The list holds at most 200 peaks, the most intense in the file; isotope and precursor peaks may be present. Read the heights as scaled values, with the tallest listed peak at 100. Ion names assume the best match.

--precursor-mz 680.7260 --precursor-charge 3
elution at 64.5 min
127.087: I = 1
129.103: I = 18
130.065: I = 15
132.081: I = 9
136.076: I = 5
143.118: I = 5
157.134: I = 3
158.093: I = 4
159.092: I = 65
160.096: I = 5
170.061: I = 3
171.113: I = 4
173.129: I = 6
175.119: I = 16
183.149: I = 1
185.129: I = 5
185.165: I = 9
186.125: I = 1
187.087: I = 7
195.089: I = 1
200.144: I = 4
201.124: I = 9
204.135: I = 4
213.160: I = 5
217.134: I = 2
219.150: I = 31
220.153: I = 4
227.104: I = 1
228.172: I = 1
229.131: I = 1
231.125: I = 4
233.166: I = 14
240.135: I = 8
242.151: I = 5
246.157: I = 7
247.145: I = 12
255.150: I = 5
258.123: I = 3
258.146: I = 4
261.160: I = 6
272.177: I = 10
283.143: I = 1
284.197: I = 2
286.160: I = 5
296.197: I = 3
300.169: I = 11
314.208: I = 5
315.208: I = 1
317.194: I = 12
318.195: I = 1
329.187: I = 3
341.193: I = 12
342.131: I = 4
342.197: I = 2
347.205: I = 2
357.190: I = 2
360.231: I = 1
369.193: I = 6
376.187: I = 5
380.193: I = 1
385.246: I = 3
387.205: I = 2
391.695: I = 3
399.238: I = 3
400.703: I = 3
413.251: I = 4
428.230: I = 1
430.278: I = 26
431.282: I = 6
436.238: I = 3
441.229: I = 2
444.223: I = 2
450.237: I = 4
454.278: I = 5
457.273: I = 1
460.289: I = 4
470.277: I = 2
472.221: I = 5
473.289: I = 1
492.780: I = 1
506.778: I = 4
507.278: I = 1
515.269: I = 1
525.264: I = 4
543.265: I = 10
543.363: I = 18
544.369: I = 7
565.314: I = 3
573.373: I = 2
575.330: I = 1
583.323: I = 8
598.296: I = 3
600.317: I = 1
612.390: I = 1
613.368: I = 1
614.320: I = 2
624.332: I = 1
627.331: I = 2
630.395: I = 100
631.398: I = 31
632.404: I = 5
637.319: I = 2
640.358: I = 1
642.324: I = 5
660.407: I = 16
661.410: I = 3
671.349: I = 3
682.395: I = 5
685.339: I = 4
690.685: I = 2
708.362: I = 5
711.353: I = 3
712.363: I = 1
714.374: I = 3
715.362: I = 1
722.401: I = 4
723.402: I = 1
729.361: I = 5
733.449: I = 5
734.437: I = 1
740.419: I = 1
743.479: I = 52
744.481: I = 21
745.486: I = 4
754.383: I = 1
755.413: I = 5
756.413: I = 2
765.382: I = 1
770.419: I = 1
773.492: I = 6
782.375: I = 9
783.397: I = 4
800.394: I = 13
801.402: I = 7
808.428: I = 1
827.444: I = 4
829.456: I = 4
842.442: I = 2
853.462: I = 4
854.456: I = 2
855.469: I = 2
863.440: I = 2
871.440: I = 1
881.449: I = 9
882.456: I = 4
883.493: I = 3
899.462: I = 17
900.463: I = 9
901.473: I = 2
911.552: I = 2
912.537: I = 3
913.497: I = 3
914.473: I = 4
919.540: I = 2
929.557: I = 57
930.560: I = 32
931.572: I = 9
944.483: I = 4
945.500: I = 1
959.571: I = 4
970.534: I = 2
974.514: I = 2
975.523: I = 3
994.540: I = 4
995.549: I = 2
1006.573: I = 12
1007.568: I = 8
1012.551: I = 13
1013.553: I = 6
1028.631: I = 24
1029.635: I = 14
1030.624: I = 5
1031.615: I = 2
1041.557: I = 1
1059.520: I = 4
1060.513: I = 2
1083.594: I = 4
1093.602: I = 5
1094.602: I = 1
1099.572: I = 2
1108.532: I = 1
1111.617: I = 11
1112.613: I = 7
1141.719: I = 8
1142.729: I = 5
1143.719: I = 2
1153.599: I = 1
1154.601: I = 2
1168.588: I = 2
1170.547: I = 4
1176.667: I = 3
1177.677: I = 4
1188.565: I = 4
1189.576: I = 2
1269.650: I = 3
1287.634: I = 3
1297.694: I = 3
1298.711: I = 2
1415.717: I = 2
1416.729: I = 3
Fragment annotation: y1+ +R at 175.119, y2+ +A at 246.157, y3+ +A at 317.194, y4+ +I at 430.278, y5+ +I at 543.363, y6+ +S at 630.395, y7+ +L at 743.479, y8+ +W at 929.557, y9+ +V at 1028.631, y10+ +L at 1141.719, b2+ +EK at 258.146, b3++ +D at 187.087, b6+ +GLW at 729.361, b7+ +A at 800.394, b7++ at 400.703, b8+ +V at 899.462, b8++ at 450.237, b9+ +L at 1012.551, b9++ at 506.778, b10+ +V at 1111.617, b11+ +W at 1297.694, y1-NH3+ at 158.093, y2-NH3+ at 229.131, y3-NH3+ at 300.169, y4-NH3+ at 413.251, y6-H2O+ at 612.390, y6-NH3+ at 613.368, y8-H2O+ at 911.552, y8-NH3+ at 912.537, b2-H2O+ at 240.135, b5-H2O+ at 525.264, b6-H2O+ at 711.353, b7-H2O+ at 782.375, b7-H2O++ at 391.695, b8-H2O+ at 881.449, b8-H2O++ at 441.229, b9-H2O+ at 994.540, b10-H2O+ at 1093.602, internal-GL-CO at 143.118, internal-IA-CO at 157.134, internal-GL at 171.113, internal-LS-CO at 173.129, internal-IA at 185.129, internal-VL-CO at 185.165, internal-LS at 201.124, internal-VL at 213.160, internal-WA at 258.123, internal-AVL at 284.197, internal-LSI-H2O at 296.197, internal-LSI at 314.208, internal-WLS-H2O at 369.193, internal-SIIA at 385.246, internal-WLS at 387.205, internal-LVW at 399.238, internal-GLWA at 428.230, internal-LWAV at 470.277, internal-DGLW at 472.221, immonium W at 159.092, immonium W M+1 at 160.096, y3+ M+1 at 318.195, y4+ M+1 at 431.282, b9++ M+1 at 507.278, y5+ M+1 at 544.369, y6+ M+1 at 631.398, y6+ M+2 at 632.404, b6-H2O+ M+1 at 712.363, y7+ M+1 at 744.481, y7+ M+2 at 745.486, b7+ M+1 at 801.402, b8-H2O+ M+1 at 882.456, b8+ M+1 at 900.463, b8+ M+2 at 901.473, y8+ M+1 at 930.560, b9-H2O+ M+1 at 995.549, b9+ M+1 at 1013.553, y9+ M+1 at 1029.635, b10-H2O+ M+1 at 1094.602, b10+ M+1 at 1112.613, y10+ M+1 at 1142.729
Putative peptide: EKDGLWAVLVWLSIIAAR
Reliability: 0.99
Chemical formula: C97H154N24O24 | Calculated mass: 2039.1568 Da | Intensity explained: 63% | Backbone bonds with an ion: 14 of 17 | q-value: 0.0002 | Organism: Homo sapiens

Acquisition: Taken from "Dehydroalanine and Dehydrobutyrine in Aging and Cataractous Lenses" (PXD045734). Species: Homo sapiens. The digest was prepared with trypsin. Instrument = Q Exactive; fragmentation = HCD.